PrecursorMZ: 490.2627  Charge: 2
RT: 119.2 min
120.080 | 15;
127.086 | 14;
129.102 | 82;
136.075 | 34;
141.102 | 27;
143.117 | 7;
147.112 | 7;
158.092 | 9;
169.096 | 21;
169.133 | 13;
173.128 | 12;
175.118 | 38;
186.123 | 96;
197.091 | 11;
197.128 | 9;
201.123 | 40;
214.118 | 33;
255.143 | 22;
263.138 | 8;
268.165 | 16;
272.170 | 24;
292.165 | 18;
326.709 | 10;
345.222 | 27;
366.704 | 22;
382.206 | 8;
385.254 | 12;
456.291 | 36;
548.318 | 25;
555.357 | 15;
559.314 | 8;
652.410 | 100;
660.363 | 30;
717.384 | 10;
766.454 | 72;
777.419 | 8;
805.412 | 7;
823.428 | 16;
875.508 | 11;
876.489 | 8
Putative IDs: unassigned
Measured neutral mass: 978.511 Da

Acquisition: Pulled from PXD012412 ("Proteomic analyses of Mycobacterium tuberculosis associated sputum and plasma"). Species listed for the study: Mycobacterium tuberculosis and Homo sapiens. Sample details: extract: FASP tryptic digest. The protease here was trypsin. Tandem mass spectra were obtained on Q Exactive by means of HCD fragmentation.